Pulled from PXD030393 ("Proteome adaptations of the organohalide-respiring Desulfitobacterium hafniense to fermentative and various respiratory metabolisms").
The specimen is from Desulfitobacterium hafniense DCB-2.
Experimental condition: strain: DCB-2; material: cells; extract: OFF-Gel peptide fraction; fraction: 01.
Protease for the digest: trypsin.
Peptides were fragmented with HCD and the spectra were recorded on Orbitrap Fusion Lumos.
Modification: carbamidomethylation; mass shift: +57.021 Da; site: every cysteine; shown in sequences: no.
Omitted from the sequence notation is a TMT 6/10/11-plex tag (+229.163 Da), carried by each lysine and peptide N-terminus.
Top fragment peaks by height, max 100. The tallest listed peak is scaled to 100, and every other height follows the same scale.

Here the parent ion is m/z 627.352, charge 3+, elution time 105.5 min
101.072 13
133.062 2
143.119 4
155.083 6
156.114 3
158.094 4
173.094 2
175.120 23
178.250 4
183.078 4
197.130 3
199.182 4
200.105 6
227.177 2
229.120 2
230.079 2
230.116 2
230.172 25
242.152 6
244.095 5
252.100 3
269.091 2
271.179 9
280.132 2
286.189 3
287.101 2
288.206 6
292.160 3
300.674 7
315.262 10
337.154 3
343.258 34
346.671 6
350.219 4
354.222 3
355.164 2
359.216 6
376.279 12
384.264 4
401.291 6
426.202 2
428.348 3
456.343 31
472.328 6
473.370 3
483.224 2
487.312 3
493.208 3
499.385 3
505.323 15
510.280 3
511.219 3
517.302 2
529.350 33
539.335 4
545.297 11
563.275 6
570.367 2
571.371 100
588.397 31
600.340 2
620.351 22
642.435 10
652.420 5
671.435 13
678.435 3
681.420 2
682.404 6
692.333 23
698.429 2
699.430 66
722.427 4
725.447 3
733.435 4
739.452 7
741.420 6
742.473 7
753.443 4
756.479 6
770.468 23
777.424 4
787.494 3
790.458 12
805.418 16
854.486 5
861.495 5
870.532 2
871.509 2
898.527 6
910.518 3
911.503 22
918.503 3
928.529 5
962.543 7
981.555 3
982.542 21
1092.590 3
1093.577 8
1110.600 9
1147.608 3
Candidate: EWM[Oxidation]LITAGIDEK
Posterior probability: 99%
Chemical formula: C79[13C]8H140N16[15N]2O25S | Calculated monoisotopic mass: 1879.0167 Da | Bonds covered: 11 of 11 | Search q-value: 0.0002 | Neutral mass: 1879.034 Da | Order taken from the database: none
Ions assigned:
  230.172 intact tag
  359.216 b1
  376.279 y1
  487.312 y2-H2O
  505.323 y2
  517.302 a2
  545.297 b2
  620.351 y3
  692.333 b3
  733.435 y4
  741.420 b4-CH4SO
  777.424 a4
  790.458 y5
  805.418 b4
  861.495 y6
  918.503 b5
  962.543 y7
  1147.608 b8